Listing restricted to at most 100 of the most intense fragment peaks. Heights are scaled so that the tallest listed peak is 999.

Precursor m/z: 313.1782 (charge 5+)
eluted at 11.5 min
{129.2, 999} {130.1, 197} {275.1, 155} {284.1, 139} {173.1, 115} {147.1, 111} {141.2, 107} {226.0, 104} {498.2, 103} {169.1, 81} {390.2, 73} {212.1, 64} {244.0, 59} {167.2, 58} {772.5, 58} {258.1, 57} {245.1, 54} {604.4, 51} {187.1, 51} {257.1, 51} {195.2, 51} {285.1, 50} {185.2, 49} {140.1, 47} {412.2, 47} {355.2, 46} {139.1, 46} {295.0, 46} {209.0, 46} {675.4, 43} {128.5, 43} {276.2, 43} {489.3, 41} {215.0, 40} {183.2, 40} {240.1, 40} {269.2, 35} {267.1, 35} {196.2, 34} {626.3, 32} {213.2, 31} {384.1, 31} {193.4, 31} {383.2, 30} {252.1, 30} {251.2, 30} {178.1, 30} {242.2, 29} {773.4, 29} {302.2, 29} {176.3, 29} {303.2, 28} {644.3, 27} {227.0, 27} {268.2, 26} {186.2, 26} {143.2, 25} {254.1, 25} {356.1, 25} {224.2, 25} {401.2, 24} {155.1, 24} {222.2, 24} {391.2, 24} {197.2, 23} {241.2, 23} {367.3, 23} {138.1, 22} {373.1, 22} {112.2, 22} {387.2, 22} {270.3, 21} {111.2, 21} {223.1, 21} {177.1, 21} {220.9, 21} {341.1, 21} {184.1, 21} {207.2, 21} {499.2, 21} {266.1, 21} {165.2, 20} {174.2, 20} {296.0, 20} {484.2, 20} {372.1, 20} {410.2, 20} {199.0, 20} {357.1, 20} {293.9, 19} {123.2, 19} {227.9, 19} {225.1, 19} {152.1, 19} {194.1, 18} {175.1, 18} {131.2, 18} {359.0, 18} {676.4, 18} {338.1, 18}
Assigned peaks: 147.1 (y1) | 390.2 (y3) | 489.3 (y4) | 604.4 (y5) | 675.4 (y6) | 129.2 (y1-H2O) | 275.1 (b5^2 or y2) | 391.2 (y3+i) | 676.4 (y6+i)
Interpretation: MKTTSLKPADVDKK 99%
Elemental formula: C67H120N18O22S
Calculated mass: 1560.8545 Da
Explained intensity: 31%
Bond coverage: 5 of 13
Protein match: Large ribosomal subunit protein uL13 (rplM, A9W605)
Location: 1-14
Organism: Methylorubrum extorquens
Observed mass: 1560.855 Da

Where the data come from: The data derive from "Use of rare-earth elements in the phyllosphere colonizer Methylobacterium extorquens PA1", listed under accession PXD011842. The sample was taken from Methylorubrum extorquens PA1. Experimental condition: strain: PA1; material: bacterial cells. Digested with trypsin. Measured on Orbitrap Fusion (HCD). Low-resolution MS/MS; allow 0.5 m/z on fragment masses.